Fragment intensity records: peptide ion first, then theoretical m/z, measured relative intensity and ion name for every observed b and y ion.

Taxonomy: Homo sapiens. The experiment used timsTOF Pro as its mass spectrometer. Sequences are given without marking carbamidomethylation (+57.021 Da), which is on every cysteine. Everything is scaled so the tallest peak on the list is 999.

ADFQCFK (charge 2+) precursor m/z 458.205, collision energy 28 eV
294.181 361 y2
454.212 947 y3
582.270 430 y4
622.229 416 b5
729.339 999 y5
844.366 749 y6

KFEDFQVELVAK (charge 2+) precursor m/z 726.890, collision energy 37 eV
405.213 836 b3
430.302 612 y4
520.240 708 b4
559.345 618 y5
658.413 999 y6
667.309 630 b5
786.472 454 y7
795.367 400 b6
894.436 224 b7
1023.478 460 b8
1048.567 321 y9
1136.562 418 b9
1177.610 291 y10
1235.631 121 b10
1306.668 993 b11
1324.678 406 y11

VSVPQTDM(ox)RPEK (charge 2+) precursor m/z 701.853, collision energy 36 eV
286.176 999 b3
373.208 710 y3
529.309 955 y4
612.335 792 b6
676.345 340 y5
1117.531 540 y9

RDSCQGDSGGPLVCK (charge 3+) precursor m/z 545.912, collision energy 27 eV
272.135 488 b2
307.143 523 y2
324.132 856 b5(2+)
359.167 505 b3
406.212 999 y3
409.215 345 y8(2+)
510.694 987 b10(2+)
519.198 482 b4
519.296 565 y4
616.349 666 y5
647.257 606 b5
673.370 482 y6
704.278 184 b6
730.392 482 y7
817.424 375 y8
819.305 999 b7
906.337 422 b8
932.451 238 y9
963.358 196 b9
989.472 523 y10
1020.380 785 b10
1117.531 380 y11